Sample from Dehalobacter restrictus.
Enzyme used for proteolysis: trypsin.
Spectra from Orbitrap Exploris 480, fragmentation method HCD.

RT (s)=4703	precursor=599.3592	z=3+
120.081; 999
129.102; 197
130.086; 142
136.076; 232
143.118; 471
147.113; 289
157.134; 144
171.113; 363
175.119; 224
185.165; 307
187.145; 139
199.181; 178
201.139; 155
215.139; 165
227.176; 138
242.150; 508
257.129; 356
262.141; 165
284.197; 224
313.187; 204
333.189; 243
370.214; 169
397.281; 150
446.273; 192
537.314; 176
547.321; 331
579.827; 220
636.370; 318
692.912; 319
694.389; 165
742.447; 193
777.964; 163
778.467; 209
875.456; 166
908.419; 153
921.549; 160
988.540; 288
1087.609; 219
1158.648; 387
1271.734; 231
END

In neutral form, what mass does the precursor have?
By the relation M = (m/z − 1.00728) × 3, M is 1795.056 Da.

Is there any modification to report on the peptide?
The answer is no.

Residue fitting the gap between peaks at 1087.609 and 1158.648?
They sit 71.039 apart, and that matches alanine (A) (residue mass 71.037).

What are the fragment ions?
{"147.113": "y1", "262.141": "y2", "875.456": "y7", "988.540": "y8", "1087.609": "y9", "1158.648": "y10", "579.827": "y10++", "1271.734": "y11", "636.370": "y11++", "692.912": "y12++", "742.447": "y13++", "777.964": "y14++", "242.150": "b3", "313.187": "b4", "129.102": "y1-H2O", "130.086": "y1-NH3", "284.197": "internal-IAV", "397.281": "internal-IAVI", "778.467": "y14++ isotope"}

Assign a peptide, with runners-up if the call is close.
AGIAVILAVLSRLQEDK
ID confidence: 99%
Close rivals: nothing close